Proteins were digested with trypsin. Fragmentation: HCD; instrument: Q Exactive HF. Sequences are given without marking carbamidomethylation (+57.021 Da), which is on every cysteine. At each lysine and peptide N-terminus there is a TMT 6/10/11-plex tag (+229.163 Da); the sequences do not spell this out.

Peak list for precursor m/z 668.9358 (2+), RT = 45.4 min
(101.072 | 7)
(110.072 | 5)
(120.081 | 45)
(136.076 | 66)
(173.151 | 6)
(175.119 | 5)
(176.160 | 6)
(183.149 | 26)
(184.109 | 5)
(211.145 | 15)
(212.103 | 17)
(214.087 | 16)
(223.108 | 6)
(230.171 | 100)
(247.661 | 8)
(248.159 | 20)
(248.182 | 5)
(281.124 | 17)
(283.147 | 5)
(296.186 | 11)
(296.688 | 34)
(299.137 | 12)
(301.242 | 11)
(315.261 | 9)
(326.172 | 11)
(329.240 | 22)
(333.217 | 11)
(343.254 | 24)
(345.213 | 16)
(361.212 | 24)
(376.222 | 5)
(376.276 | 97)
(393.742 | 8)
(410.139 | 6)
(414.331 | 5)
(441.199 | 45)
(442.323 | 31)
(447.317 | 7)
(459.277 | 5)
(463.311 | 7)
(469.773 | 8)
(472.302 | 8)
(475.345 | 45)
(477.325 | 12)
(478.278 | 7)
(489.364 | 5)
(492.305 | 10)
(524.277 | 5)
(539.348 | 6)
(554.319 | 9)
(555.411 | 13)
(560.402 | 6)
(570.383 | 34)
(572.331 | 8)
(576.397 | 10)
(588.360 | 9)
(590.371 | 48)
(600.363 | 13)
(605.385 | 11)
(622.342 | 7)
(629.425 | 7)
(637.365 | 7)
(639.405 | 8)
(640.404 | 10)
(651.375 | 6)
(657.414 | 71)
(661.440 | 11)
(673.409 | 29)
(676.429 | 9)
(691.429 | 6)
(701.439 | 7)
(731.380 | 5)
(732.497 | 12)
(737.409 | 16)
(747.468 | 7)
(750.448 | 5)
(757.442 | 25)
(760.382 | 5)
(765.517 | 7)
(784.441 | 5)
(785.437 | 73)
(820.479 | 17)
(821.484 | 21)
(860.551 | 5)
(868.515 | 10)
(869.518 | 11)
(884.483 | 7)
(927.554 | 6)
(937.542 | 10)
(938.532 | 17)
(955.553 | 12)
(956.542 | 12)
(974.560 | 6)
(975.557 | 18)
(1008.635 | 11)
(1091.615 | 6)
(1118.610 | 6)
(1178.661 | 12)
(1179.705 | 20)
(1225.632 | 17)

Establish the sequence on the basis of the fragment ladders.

Precursor record: m/z 668.9358 | charge 2+ | neutral mass 1335.857 Da.

y-ion ladder, read starting at the C-terminus, from H2O plus a proton (19.018):
y1 376.276: +357.258 = K(+229.16)
y2 477.325: +101.049 = T
y4 661.440: +184.115 = possibly A + L/I
y5 732.497: +71.057 = A
y7 1008.635: +276.138 = possibly L/I + Y
Delta mass, final y ion to intact peptide (MH+): 328.23 = V with the terminal +229.16

b ladder, read from the N-terminal end, beginning with a proton (1.007):
b1 329.240: +328.233 = V with the terminal +229.16
b2 492.305: +163.065 = Y
b3 605.385: +113.080 = L/I
b4 676.429: +71.044 = A
b5 747.468: +71.039 = A
b6 860.551: +113.083 = L/I
Mass difference, last b ion to MH+ minus H2O: 458.30 = possibly K(+229.16) + T

Match: VYLAAITK, calculated mass 1335.853 Da. The ladders do not distinguish L from I.

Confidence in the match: 0.99
Labelled peaks:
ion	m/z
whole tag	230.171
y1	376.276
imm Y	136.076
b1	329.240
y5	732.497
y2	477.325
b3	605.385
y4	661.440
a1	301.242
y7	1008.635
b2	492.305
b4	676.429
b5	747.468
b6	860.551
Another precursor seems to contribute: MYLLPDK [z=2] - b2 524.277, y3 588.360, b3 637.365, y4 701.439, b4 750.448